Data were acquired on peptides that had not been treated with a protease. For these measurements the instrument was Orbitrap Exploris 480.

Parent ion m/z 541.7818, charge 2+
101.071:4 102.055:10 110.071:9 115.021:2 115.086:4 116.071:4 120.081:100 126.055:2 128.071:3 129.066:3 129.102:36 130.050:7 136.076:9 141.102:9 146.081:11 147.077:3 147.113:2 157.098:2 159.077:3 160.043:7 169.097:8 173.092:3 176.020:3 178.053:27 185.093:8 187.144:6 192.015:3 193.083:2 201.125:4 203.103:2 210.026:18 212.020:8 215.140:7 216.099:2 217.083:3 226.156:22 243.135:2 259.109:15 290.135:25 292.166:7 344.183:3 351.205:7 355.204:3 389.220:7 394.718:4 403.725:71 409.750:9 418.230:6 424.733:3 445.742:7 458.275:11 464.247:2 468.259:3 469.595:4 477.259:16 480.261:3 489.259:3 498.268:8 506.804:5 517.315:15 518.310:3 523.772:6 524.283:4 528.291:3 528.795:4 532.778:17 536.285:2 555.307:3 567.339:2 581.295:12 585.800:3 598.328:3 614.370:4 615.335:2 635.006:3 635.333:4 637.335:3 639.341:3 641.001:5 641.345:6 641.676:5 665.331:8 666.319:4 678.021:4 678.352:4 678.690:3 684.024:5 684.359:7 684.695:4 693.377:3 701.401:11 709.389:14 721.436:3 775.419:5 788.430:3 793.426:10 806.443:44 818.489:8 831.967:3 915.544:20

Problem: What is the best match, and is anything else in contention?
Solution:
- (ac)-SFPKYKPSS (0.99)

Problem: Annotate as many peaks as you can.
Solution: 102.055 a1 | 120.081 imm F | 130.050 b1 | 136.076 imm Y | 157.098 internal PS-CO | 185.093 internal PS | 193.083 y2 | 226.156 internal PK | 259.109 b2-H2O | 290.135 y3 | 292.166 internal KY | 389.220 internal PKY | 394.718 y7-H2O++ | 403.725 y7++ | 418.230 y4 | 445.742 b7++ | 477.259 y8++ | 489.259 b8++ | 517.315 internal PKYK | 532.778 prec-H2O++ | 536.285 internal FPKY | 581.295 y5 | 614.370 internal PKYKP | 637.335 a5 | 665.331 b5 | 701.401 internal PKYKPS | 709.389 y6 | 775.419 b6-H2O | 788.430 y7-H2O | 793.426 b6 | 806.443 y7

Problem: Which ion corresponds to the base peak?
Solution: The ion imm F accounts for m/z 120.081: the immonium ion of phenylalanine.

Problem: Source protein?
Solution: NADH dehydrogenase [ubiquinone] 1 beta subcomplex subunit 4 (NDUFB4, O95168), residues 2 to 10.